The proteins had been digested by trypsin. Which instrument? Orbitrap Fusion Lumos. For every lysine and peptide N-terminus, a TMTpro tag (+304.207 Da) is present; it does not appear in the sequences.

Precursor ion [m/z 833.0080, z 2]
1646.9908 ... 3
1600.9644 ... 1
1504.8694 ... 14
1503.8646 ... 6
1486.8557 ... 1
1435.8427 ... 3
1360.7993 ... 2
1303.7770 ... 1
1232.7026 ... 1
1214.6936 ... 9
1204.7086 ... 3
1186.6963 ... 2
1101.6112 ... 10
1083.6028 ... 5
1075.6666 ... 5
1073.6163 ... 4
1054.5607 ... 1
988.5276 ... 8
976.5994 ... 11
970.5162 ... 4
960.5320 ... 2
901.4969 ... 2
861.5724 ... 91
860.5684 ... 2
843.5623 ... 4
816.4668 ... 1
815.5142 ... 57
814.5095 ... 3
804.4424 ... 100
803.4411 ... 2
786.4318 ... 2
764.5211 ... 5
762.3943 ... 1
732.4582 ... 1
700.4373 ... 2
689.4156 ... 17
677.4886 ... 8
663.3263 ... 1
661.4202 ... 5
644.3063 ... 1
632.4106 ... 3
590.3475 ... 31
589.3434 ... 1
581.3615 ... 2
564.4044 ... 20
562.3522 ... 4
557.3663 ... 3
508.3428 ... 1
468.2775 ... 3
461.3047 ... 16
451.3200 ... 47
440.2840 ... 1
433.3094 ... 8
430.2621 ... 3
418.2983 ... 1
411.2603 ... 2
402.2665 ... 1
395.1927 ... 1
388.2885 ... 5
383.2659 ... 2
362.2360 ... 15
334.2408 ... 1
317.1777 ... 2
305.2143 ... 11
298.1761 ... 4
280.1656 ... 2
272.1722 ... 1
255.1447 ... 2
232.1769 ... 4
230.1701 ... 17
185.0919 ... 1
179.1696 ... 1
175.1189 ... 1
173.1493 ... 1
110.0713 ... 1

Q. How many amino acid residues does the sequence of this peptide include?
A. 10 amino acid residues.

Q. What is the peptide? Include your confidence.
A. GVEVDPSLIK [99%]

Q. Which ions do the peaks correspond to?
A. {"185.0919": "internal-PS", "280.1656": "internal-PSL-H2O", "298.1761": "internal-PSL", "305.2143": "whole tag", "334.2408": "a1", "362.2360": "b1", "411.2603": "internal-PSLI", "433.3094": "a2", "451.3200": "y1", "461.3047": "b2", "562.3522": "a3", "564.4044": "y2", "590.3475": "b3", "661.4202": "a4", "677.4886": "y3", "689.4156": "b4", "764.5211": "y4", "786.4318": "b5-H2O", "804.4424": "b5", "843.5623": "y5-H2O", "861.5724": "y5", "901.4969": "b6", "960.5320": "a7", "970.5162": "b7-H2O", "976.5994": "y6", "988.5276": "b7", "1073.6163": "a8", "1075.6666": "y7", "1083.6028": "b8-H2O", "1101.6112": "b8", "1186.6963": "y8-H2O", "1204.7086": "y8", "1214.6936": "b9", "1303.7770": "y9"}

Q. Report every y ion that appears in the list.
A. y1, y2, y3, y4, y5, y6, y7, y8 and y9.

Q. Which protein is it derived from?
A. Dynamin-like GTPase OPA1, mitochondrial (Opa1, P58281), residues 825 to 834; number of other genes with the same peptide: 1.

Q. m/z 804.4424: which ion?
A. The identity of the m/z 804.4424 peak is b5: the first 5 residues (GVEVD), charge 1+.